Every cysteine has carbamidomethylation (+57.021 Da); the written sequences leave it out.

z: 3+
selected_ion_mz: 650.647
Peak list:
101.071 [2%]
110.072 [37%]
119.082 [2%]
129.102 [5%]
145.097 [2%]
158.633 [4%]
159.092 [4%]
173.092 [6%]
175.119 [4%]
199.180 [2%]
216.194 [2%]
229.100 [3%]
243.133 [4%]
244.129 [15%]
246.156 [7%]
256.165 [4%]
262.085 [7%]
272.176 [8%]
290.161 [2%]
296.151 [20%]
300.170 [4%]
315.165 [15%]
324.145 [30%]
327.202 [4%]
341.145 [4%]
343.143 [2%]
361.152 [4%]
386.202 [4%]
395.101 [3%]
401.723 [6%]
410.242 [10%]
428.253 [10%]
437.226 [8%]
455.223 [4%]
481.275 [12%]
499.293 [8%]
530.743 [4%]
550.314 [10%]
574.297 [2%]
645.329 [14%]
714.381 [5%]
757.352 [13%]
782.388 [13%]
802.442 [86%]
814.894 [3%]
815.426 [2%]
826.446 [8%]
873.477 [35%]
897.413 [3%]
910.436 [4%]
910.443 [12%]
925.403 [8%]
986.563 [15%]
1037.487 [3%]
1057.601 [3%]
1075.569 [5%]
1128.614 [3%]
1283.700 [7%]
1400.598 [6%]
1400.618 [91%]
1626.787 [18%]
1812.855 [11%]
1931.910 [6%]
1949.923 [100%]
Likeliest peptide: HWILPQDYDHAQAEAR [0.99]
Monoisotopic mass: 1948.9180 Da; Intensity explained: 52%; Backbone bonds with an ion: 11 of 15; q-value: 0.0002; Protein: Reticulocalbin-1 (RCN1, Q15293)
Fragment annotation: {"101.071": "imm. Q", "110.072": "imm. H", "159.092": "imm. W", "175.119": "y1", "246.156": "y2", "296.151": "a2", "324.145": "b2", "341.145": "int PQD", "437.226": "b3", "530.743": "y9^2", "550.314": "b4", "574.297": "y5", "645.329": "y6", "757.352": "y13^2", "782.388": "y7", "897.413": "y8", "1400.618": "y12", "1626.787": "y14", "1812.855": "y15", "1949.923": "parent"}

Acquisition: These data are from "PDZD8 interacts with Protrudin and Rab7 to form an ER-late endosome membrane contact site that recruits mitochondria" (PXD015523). This one is from Homo sapiens. Experimental condition: strain: HCT116; material: cells; treatment: DSP crosslinking; extract: immunoprecipitation, on-bead tryptic digest. Proteins were proteolysed with trypsin. These spectra were measured on Q Exactive Plus. The software merged each recognised isotope cluster into one peak at charge 1.